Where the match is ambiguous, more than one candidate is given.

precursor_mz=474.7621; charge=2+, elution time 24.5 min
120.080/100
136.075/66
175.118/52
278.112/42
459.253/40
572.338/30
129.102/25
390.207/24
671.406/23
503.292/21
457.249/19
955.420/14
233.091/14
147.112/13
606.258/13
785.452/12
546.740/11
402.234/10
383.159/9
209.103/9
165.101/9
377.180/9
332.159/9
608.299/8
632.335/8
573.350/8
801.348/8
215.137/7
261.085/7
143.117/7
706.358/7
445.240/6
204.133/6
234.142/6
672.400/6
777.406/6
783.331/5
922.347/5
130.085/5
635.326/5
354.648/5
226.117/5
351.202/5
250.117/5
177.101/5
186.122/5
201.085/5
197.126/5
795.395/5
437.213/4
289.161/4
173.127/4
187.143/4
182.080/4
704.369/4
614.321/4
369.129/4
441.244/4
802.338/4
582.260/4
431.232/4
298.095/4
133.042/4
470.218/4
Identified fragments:
ion	m/z
y1 +K	147.112
y2 +S	234.142
y4 +PA	402.234
y5 +G	459.253
y6 +L	572.338
y7 +V	671.406
y8 +N	785.452
b2 +YN	278.112
b3 +V	377.180
y1-H2O	129.102
y1-NH3	130.085
y5-H2O	441.244
b2-NH3	261.085
a2	250.117
int GPA	226.117
imm Y	136.075
Best candidate: YNVLGPASK
Assignment confidence: almost certain
Other possibilities: nothing close
Mods: none; Monoisotopic mass: 947.5076 Da; Precursor error: +2.1 ppm; Bonds covered: 7 of 8; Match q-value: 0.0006; Protein: Protein lilliputian (spat-2, A0A1I6CM95); Residues: 231-239; Neutral mass: 947.510 Da

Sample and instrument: The material is from Caenorhabditis elegans. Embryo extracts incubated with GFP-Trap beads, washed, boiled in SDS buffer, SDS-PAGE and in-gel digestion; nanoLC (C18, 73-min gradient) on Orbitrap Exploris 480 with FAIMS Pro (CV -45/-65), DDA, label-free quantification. Sample details: material: embryos; treatment: heat stress (26 °C); extract: GFP-Trap immunoprecipitation. enzyme=trypsin. The spectra come from Orbitrap Exploris 480, and fragmentation was by HCD.